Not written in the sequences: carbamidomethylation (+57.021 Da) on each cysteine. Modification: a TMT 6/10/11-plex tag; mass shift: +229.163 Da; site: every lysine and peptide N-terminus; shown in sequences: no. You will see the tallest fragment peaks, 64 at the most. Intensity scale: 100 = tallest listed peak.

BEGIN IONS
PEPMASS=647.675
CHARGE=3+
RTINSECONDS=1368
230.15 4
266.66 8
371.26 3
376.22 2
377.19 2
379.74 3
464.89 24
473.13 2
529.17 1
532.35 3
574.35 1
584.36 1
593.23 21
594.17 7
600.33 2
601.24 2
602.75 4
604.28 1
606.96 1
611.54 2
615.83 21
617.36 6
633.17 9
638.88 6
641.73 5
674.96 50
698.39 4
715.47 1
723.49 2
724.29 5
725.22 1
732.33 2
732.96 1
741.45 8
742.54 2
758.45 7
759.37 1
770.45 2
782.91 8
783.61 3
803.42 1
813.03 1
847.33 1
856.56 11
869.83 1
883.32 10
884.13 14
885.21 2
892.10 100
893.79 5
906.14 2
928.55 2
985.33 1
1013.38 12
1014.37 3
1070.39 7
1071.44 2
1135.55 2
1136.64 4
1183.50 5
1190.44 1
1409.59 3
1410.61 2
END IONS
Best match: FTDMCEGLPEKR [99%]
Modifications: only the fixed ones
Elemental formula: C78[13C]8H139N19[15N]2O25S2
Intensity explained: 47%
Protein: Galactoside O-acetyltransferase (lacA, P07464)
Taxon: Escherichia coli
Peptide ends: one end was not made by the enzyme
Stretches of unproven order: C5-E6, P9-E10
Explained peaks:
* 266.66 = y2++
* 379.74 = y4++
* 464.89 = y6++
* 532.35 = y2
* 593.23 = b3
* 594.17 = b3 isotope
* 641.73 = prec-H2O+++
* 674.96 = y9++
* 724.29 = b4
* 725.22 = b4 isotope
* 732.33 = y10++
* 741.45 = y4-NH3
* 742.54 = y4-NH3 isotope
* 758.45 = y4
* 759.37 = y4 isotope
* 782.91 = y11++
* 884.13 = b11++
* 928.55 = y6
* 1013.38 = b6
* 1014.37 = b6 isotope
* 1070.39 = b7
* 1071.44 = b7 isotope
* 1183.50 = b8
* 1409.59 = b10
* 1410.61 = b10 isotope

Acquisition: Sampled organism(s): Escherichia coli. Experimental condition: strain: DH5-alpha; material: cell lysate digest; medium: LB broth. Peptides were generated by digestion with trypsin. Fragmentation by CID; spectra measured on Orbitrap Fusion. Expect fragment mass errors of up to 0.5 m/z.